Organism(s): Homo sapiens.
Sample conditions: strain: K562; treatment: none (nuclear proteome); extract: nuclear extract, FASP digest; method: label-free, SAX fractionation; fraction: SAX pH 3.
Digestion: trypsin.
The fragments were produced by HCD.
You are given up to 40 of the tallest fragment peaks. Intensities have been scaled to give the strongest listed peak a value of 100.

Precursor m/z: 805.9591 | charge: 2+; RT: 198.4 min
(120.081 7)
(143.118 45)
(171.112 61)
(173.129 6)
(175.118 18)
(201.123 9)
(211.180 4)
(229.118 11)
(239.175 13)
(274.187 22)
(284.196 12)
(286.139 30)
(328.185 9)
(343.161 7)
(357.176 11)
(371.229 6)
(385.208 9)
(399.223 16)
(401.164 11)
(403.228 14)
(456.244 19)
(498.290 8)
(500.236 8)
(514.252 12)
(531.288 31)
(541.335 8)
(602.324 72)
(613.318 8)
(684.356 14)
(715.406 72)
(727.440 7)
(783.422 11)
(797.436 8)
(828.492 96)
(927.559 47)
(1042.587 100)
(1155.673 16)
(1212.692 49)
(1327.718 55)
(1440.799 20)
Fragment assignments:
175.118,y1
274.187,y2
403.228,y3
531.288,y4
602.324,y5
715.406,y6
828.492,y7
927.559,y8
1042.587,y9
1155.673,y10
1212.692,y11
1327.718,y12
1440.799,y13
171.112,b2
284.196,b3
399.223,b4
456.244,b5
684.356,b7
783.422,b8
143.118,a2
371.229,a4
797.436,precursor-NH3 2+
201.123,int. LD-CO
229.118,int. LD
286.139,int. LDG
328.185,int. VLD
357.176,int. QEV
385.208,int. VLDG
401.164,int. DGLD
Interpretation: AVLDGLDVLLAQEVR
Probability correct: 99%
Modified residues: none
Elemental formula: C71H123N19O23
Theoretical neutral mass: 1609.9039 Da
Intensity explained: 91%
Cleavages seen: 13 of 14
Protein's organism: Homo sapiens
Measured neutral mass: 1609.904 Da